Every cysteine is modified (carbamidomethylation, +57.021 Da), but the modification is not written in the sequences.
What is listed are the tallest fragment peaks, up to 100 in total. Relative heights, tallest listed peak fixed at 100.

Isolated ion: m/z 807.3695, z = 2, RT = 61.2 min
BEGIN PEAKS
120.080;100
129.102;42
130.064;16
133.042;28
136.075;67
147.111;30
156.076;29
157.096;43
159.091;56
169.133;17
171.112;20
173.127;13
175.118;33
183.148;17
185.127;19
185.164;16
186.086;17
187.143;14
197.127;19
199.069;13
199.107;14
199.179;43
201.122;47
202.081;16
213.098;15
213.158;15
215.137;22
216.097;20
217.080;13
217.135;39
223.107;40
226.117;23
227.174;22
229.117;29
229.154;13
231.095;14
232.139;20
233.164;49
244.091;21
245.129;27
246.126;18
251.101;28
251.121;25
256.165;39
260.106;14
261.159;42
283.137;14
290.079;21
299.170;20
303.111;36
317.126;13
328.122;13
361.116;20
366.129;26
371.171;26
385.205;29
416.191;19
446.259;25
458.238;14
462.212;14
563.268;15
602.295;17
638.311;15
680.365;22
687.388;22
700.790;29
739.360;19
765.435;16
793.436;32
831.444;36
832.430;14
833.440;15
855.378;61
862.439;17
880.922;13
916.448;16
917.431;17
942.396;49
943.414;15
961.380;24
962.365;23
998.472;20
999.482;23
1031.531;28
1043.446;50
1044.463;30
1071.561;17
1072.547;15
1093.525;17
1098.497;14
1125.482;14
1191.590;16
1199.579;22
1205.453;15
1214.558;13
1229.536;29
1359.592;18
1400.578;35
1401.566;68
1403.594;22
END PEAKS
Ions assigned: 129.102 a1; 157.096 b1; 159.091 immonium W; 175.118 y1; 256.165 b2; 385.205 b3; 855.378 y7; 942.396 y8; 1043.446 y9; 1229.536 y10
Candidate: (carb)-LVEWTSPGHMEER (moderate)

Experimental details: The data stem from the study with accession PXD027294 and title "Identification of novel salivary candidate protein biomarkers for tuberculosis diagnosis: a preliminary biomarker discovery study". Sampled organism(s): Homo sapiens. The sample: material: saliva. Proteolytic enzyme: trypsin. Instrument: Q Exactive (fragmentation by HCD).